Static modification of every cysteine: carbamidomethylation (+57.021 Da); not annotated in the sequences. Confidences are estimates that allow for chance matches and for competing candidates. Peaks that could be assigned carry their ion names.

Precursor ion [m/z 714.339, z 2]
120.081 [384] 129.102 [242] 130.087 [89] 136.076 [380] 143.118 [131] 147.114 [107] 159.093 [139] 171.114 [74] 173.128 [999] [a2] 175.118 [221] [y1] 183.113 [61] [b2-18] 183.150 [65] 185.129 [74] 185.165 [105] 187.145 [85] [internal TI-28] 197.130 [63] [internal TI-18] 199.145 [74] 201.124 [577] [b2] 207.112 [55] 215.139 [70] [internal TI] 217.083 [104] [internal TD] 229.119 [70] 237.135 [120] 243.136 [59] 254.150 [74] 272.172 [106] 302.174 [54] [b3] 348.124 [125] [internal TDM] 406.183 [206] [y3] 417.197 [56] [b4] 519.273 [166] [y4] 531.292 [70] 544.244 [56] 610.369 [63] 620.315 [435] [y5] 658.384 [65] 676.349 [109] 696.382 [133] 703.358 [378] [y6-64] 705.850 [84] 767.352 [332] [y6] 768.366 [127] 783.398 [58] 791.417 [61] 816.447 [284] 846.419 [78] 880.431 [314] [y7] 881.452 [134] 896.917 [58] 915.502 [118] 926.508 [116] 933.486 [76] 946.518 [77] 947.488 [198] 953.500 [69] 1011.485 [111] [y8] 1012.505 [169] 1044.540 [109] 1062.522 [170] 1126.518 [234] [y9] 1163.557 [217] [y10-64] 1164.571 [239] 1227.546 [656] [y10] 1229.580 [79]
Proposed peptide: TVTDMLM[+15.9949]TICAR (0.99)
Monoisotopic mass: 1426.6618 Da
Matched intensity: 51%
Backbone bonds with an ion: 9 of 11
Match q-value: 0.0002
Precursor neutral mass: 1426.663 Da
Stretches of unproven order: T1-V2, C10-A11

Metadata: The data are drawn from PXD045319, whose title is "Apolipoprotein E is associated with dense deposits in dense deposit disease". Source species: Homo sapiens. Conditions of this sample: material: laser-microdissected glomeruli (FFPE kidney biopsy). The peptides come from proteins digested with trypsin.